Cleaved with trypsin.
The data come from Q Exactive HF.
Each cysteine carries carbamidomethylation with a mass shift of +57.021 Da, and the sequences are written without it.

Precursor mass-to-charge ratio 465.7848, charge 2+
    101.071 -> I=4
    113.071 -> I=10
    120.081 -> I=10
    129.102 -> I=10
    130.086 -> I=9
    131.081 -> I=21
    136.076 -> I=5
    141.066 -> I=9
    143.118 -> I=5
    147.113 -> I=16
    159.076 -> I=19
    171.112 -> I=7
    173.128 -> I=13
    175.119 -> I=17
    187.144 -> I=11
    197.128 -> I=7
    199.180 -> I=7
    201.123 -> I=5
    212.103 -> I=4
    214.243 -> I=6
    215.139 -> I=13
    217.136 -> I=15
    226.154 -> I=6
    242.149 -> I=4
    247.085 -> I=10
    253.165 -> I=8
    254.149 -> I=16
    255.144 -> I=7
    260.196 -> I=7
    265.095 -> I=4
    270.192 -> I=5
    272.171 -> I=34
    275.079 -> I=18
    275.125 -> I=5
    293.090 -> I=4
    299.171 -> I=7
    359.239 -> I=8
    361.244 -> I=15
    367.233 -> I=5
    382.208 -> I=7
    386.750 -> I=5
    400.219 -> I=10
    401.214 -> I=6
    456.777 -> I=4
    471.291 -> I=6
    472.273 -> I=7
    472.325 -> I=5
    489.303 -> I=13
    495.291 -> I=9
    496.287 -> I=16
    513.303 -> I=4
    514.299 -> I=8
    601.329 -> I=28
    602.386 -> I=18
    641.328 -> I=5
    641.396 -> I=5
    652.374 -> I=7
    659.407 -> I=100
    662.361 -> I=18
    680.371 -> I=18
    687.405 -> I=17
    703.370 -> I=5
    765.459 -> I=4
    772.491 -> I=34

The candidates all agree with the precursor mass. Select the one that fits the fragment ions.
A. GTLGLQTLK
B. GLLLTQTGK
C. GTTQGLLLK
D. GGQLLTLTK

It is A, GTLGLQTLK.

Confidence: very high, 99%
Fragment annotation: 659.407 (y6); 772.491 (y7); 131.081 (a2); 159.076 (b2); 602.386 (y5); 254.149 (b3-H2O); 147.113 (y1); 361.244 (y3); 215.139 (internal TL); 489.303 (y4); 187.144 (internal TL-CO); 129.102 (y1-H2O); 400.219 (internal GLQT); 141.066 (b2-H2O); 130.086 (y1-NH3); 260.196 (y2); 472.273 (y4-NH3); 299.171 (internal GLQ); 171.112 (internal LG); 197.128 (internal TL-H2O); 471.291 (y4-H2O); 143.118 (internal LG-CO); 386.750 (y7++); 641.396 (y6-H2O); 456.777 (p-H2O++); 101.071 (imm(Q)); 242.149 (internal LQ)